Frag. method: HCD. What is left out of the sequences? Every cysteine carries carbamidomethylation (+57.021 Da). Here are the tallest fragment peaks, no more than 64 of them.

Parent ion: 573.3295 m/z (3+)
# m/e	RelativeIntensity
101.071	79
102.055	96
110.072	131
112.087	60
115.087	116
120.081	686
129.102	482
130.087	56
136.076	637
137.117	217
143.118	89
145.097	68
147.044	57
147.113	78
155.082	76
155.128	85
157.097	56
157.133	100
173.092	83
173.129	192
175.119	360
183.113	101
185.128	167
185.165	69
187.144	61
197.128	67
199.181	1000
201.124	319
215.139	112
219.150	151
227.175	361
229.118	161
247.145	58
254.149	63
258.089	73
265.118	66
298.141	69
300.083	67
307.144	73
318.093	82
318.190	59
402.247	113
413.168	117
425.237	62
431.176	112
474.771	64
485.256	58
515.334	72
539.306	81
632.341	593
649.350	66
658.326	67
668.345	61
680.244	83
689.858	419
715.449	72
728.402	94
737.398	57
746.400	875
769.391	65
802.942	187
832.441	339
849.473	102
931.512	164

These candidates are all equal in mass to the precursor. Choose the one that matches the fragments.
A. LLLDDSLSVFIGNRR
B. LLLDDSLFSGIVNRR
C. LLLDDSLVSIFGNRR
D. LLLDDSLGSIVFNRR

The answer is C, LLLDDSLVSIFGNRR.

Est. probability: 0.99
Fragment assignments: {"199.181": "a2", "746.400": "y13++", "120.081": "F immonium", "632.341": "y11++", "689.858": "y12++", "227.175": "b2", "175.119": "y1", "832.441": "y7-NH3", "201.124": "SL internal", "173.129": "SL-CO internal", "802.942": "y14++", "931.512": "y8-NH3", "229.118": "LD internal", "431.176": "LDDS internal", "849.473": "y7", "183.113": "SL-H2O internal", "318.093": "DDS internal", "300.083": "DDS-H2O internal", "649.350": "y5", "474.771": "y8++", "425.237": "y7++", "112.087": "R-NH3 immonium", "485.256": "y4-NH3", "737.398": "y13-H2O++"}